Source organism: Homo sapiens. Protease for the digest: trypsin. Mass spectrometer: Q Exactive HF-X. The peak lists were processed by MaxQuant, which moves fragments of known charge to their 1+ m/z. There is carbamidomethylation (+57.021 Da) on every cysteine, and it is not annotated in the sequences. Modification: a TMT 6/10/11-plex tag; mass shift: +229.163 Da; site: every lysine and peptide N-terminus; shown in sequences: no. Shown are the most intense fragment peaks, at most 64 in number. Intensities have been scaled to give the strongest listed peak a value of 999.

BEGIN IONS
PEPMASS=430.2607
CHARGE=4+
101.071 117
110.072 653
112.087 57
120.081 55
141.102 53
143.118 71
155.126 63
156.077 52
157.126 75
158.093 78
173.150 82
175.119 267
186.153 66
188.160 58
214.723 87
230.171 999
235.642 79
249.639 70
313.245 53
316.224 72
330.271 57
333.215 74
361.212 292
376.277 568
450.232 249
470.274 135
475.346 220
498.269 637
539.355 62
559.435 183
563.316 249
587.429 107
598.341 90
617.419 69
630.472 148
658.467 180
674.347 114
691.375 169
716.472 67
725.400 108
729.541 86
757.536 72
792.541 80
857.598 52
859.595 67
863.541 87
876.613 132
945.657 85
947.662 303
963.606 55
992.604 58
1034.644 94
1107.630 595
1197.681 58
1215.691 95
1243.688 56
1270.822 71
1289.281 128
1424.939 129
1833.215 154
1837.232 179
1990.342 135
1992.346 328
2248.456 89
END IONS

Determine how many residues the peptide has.
8 residues.

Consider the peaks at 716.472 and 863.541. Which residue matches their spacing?
Taking the difference yields 147.069, in agreement with phenylalanine (F), residue mass 147.068.

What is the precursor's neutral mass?
The m/z less the proton mass (1.00728), all multiplied by 4, is 1717.014 Da.

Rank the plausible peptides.
EKFQDHVK
Chance of being right: 95%

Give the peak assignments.
y(1) 376.277, y(2) 475.346, b(2) 716.472, b(3) 863.541, b(6) 1243.688, a(6) 1215.691, Q immonium 101.071, H immonium 110.072, F immonium 120.081, tag ion 230.171

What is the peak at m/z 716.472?
At m/z 716.472 the ion is b(2), which denotes the first 2 residues (EK), charge 1+.